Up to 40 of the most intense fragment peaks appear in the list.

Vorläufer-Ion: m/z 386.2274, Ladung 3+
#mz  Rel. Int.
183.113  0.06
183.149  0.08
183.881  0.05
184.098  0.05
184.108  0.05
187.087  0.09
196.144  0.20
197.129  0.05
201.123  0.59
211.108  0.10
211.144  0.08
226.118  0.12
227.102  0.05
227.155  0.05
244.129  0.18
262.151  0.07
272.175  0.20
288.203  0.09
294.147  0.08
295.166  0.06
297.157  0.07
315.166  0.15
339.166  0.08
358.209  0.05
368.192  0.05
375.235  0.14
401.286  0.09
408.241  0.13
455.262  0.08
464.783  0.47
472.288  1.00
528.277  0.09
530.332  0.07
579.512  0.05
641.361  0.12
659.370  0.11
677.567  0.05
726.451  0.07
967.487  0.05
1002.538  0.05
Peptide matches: {"DLIREELLR": "almost certain"}
Modifications: none
Formula: C50H89N15O16
Monoisotopic mass: 1155.6612 Da
Mass error: -0.7 ppm
Backbone bonds with an ion: 6 of 8
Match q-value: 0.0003
Order not fixed by the main ion series: D1-L2, L8-R9
What each peak is: 201.12 [a2], 211.11 [b2-H2O], 288.20 [y2], 401.29 [y3], 408.24 [y6++], 464.78 [y7++], 528.28 [IREE internal], 530.33 [y4], 641.36 [y5-H2O], 659.37 [y5]

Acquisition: The sample material stems from Chlorobaculum tepidum TLS. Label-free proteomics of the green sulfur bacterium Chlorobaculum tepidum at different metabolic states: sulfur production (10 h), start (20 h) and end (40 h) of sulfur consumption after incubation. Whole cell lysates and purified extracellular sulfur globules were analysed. Conditions of this sample: material: whole cell lysate; time: 20 hours post incubation. The digest was prepared with trypsin. How were the ions fragmented? By HCD.